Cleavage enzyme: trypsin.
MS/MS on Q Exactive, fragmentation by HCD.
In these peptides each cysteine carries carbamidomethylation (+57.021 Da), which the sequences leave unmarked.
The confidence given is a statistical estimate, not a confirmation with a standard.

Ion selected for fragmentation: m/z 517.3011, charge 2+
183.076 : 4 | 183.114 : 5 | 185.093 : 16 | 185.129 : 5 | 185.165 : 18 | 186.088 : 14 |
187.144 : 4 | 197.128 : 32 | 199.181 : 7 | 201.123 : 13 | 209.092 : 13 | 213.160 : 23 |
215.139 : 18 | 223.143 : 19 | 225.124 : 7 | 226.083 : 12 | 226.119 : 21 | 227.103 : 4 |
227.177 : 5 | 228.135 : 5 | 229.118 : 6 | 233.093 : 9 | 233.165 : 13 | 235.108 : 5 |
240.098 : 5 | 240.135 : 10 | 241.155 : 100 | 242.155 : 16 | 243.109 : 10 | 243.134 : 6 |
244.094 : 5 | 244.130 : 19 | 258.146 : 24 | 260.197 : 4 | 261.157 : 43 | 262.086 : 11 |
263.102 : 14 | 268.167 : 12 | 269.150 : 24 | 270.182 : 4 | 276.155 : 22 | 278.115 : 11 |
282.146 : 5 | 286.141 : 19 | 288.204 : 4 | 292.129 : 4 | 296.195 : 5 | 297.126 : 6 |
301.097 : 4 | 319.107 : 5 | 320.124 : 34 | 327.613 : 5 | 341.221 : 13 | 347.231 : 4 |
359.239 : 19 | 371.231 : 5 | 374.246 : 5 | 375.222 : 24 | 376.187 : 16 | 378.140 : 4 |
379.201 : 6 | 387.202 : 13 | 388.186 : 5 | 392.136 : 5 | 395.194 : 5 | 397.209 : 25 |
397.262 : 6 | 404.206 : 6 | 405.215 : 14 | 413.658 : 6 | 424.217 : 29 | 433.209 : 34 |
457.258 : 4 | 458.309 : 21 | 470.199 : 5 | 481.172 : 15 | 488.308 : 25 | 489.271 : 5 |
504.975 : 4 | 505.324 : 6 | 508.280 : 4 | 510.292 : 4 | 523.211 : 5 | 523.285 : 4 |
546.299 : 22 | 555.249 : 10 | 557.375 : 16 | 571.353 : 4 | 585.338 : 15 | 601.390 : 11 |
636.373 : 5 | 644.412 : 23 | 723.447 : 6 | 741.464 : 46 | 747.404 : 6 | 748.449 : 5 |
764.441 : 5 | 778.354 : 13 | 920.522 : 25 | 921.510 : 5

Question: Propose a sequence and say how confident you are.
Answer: IGDFILVEK (near certain, 99%)

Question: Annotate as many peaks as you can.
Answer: 433.209 is b_4 | 920.522 is y_8 | 488.308 is y_4 | 375.222 is y_3 | 258.146 is a_3 | 276.155 is y_2 | 546.299 is b_5 | 286.141 is b_3 | 405.215 is a_4 | 601.390 is y_5 | 748.449 is y_6